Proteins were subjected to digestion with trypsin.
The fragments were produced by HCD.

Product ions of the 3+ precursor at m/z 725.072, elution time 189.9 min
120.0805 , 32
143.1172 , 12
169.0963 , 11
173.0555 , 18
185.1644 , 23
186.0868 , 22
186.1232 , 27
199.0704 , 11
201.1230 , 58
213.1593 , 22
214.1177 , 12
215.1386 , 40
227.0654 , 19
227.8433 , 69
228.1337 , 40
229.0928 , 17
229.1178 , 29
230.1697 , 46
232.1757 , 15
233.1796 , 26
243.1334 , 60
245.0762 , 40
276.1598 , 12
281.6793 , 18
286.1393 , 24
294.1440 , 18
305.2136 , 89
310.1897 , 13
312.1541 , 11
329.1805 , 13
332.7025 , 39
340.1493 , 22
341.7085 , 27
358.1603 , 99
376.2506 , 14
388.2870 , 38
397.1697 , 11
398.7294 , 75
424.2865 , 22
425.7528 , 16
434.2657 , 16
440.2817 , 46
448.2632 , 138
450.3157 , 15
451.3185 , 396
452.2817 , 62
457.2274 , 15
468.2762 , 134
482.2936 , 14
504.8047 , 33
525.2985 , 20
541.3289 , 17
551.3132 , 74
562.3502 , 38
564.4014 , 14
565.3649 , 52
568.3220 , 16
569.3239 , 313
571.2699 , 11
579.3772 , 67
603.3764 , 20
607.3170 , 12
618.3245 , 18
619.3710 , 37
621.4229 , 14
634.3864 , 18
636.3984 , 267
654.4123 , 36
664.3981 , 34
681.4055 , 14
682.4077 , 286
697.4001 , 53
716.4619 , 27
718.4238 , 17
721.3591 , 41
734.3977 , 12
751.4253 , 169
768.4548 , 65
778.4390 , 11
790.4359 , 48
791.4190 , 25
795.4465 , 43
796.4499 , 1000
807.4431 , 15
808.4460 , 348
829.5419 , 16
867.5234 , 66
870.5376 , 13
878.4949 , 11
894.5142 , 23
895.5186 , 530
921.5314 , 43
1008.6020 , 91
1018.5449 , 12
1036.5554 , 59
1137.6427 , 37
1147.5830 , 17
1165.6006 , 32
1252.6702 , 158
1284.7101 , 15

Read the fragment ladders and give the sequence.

The precursor m/z of 725.072 at charge 3+ translates to a neutral mass of 2172.194 Da.

y series, read from the C-terminus, starting from water plus a proton (19.018):
y1 451.3185: +432.3007 = K(+304.21)
y2 579.3772: +128.0587 = Q
y3 636.3984: +57.0212 = G
y4 751.4253: +115.0269 = D
y5 808.4460: +57.0207 = G
y6 921.5314: +113.0854 = L/I
y7 1036.5554: +115.0240 = D
y8 1165.6006: +129.0452 = E
Step from the final y ion to the whole peptide (MH+): 1007.60 = a gap that this step does not resolve

b ions, from the N-terminus, starting at a proton (1.007):
b1 468.2762: +467.2689 = Y with the terminal +304.21
b2 569.3239: +101.0477 = T
b3 682.4077: +113.0838 = L/I
b4 796.4499: +114.0422 = N
b5 895.5186: +99.0687 = V
b6 1008.6020: +113.0834 = L/I
b7 1137.6427: +129.0407 = E
b8 1252.6702: +115.0275 = D

Peptide match [TMTpro]-YTLNVLEDLGDGQK[TMTpro]; calc. mass 2172.192 Da. The ladders do not distinguish L from I.

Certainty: 0.99
Labelled peaks: 796.4499 b4+, 895.5186 b5+, 451.3185 y1+, 808.4460 y5+, 569.3239 b2+, 682.4077 b3+, 636.3984 y3+, 751.4253 y4+, 1252.6702 b8+, 468.2762 b1+, 358.1603 internal-LED, 1008.6020 b6+, 305.2136 tag ion, 551.3132 b2-H2O+, 579.3772 y2+, 867.5234 a5+, 768.4548 a4+, 243.1334 internal-LE, 1036.5554 y7+, 201.1230 internal-DL-CO, 790.4359 y5-H2O+, 440.2817 a1+, 921.5314 y6+, 228.1337 internal-LN, 245.0762 internal-ED, 215.1386 internal-TL, 562.3502 y2-NH3+, 1137.6427 b7+, 619.3710 y3-NH3+, 654.4123 a3+, 664.3981 b3-H2O+, 1165.6006 y8+, 229.1178 internal-DL, 186.1232 internal-NV-CO, 791.4190 y5-NH3+, 286.1393 internal-DLG, 185.1644 internal-VL-CO, 213.1593 internal-VL, 340.1493 internal-LED-H2O, 186.0868 internal-GQ, 227.0654 internal-ED-H2O, 173.0555 internal-GD, 281.6793 y2-NH3++, 541.3289 a2+, 1147.5830 y8-H2O+, 457.2274 internal-VLED, 310.1897 y3-NH3++, 329.1805 internal-TLN, 734.3977 y4-NH3+, 1018.5449 y7-H2O+, 214.1177 internal-NV, 778.4390 b4-H2O+, 878.4949 b5-NH3+